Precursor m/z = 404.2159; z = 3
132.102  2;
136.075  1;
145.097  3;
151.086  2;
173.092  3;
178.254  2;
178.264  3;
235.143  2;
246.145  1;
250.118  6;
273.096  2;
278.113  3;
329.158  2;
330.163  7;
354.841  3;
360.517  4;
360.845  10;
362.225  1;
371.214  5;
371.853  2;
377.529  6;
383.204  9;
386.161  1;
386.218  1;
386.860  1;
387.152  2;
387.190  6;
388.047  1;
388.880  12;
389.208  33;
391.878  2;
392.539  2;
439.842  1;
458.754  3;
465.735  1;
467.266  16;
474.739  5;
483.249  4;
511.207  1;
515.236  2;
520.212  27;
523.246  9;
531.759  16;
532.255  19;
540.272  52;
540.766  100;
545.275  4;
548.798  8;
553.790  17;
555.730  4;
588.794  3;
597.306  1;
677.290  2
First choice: NYQKRFQNL - 99%
Formula: C54H83N17O15
Theoretical neutral mass: 1209.6255 Da
Precursor error: +0.3 ppm
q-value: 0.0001
Order not shown by the fragments: Q3-Q7
Ions assigned: 132.102 [y1], 136.075 [imm(Y)], 246.145 [y2], 250.118 [a2], 278.113 [b2], 458.754 [y7-NH3²⁺], 467.266 [y7²⁺], 474.739 [b7-NH3²⁺], 483.249 [b7²⁺], 531.759 [b8-NH3²⁺], 540.272 [b8²⁺], 548.798 [y8²⁺]

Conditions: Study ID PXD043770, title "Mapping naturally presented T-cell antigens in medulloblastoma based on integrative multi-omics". Sample source (organism): Homo sapiens. The peptides were analyzed without enzymatic digestion. Acquisition: CID on Orbitrap Fusion Lumos.